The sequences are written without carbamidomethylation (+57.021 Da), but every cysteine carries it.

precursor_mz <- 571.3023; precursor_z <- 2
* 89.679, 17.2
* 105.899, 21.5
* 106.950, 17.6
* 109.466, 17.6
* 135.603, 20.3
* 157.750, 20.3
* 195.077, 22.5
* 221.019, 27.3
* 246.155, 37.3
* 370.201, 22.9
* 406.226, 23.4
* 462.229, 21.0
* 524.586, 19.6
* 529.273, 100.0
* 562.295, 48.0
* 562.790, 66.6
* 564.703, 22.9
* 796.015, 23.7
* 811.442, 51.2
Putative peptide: QTTPGKPGEAR
Probability: 90%
Also possible: n/a
Formula: C47H80N16O17
Calculated monoisotopic mass: 1140.5887 Da
Precursor mass error: +1.1 ppm
Backbone bonds with an ion: 3 of 10
Protein's organism: Pseudomonas aeruginosa
Interpreted peaks: 246.16 is y2; 406.23 is y8++; 529.27 is y5; 562.30 is prec-H2O++; 562.79 is prec-NH3++; 811.44 is y8

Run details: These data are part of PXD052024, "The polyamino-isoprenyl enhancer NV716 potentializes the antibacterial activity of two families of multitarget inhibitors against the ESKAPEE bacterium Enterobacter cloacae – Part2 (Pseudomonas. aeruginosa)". The sample analysed here came from Pseudomonas aeruginosa BWHPSA046. Experimental condition: strain: PAO1; material: total cell lysate; extract: streptavidin enrichment of desthiobiotin-clicked proteins. Digested with trypsin. For these measurements the instrument was Q Exactive Plus. Processing: isotope clusters collapsed and converted to charge 1; other peaks left as measured.